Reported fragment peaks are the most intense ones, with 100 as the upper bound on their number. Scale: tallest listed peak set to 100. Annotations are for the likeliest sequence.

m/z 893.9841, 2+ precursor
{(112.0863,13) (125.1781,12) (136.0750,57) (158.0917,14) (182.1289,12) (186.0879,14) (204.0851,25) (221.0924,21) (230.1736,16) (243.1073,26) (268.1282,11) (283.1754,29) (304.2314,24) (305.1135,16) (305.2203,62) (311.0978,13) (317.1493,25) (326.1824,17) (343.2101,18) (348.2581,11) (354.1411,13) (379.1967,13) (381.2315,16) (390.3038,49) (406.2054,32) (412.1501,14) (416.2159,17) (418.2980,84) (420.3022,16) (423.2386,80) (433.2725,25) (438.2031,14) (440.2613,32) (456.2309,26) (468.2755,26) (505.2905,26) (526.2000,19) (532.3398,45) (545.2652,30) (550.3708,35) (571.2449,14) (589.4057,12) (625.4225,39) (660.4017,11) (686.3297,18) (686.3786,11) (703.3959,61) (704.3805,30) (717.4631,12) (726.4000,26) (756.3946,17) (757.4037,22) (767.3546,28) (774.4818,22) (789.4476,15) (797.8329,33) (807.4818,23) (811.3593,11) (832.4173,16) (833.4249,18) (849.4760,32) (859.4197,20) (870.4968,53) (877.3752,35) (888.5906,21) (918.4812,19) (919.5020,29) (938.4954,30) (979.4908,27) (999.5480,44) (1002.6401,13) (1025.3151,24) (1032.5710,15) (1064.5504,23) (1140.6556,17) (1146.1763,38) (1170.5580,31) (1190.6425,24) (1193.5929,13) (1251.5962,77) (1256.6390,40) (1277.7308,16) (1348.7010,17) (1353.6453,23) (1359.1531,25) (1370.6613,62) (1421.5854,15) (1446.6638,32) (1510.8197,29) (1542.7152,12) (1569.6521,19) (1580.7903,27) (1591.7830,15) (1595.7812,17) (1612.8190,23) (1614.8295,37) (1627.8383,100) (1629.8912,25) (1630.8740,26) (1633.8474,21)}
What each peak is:
  343.2101 y3
  440.2613 y4
  756.3946 y8
  418.2980 b1
  532.3398 b2
  660.4017 b3
  789.4476 b4
  918.4812 b5
  1612.8190 b13
  158.0917 y1-NH3
  326.1824 y3-NH3
  423.2386 y4-NH3
  390.3038 a1
  112.0863 immonium R-NH3
Peptide candidates:
#1 (tmtpro)-INQEELASGTPPAR, 99%
Modified residues: a TMTpro tag on the N-terminus
Monoisotopic mass: 1785.9546 Da
Protein: FYN-binding protein 1 (FYB1, O15117)
Species: Homo sapiens
Precursor neutral mass: 1785.954 Da
Residues whose order the peaks leave open: A7-T10, P12-A13

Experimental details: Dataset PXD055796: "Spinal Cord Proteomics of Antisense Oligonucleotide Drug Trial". Sample source (organism): Homo sapiens. Conditions of this sample: run type: fraction series; material: spinal cord tissue; extract: high-pH reversed-phase peptide fraction; fraction: 55. The protein sample was treated with trypsin for digestion. Acquisition: HCD on Orbitrap Astral.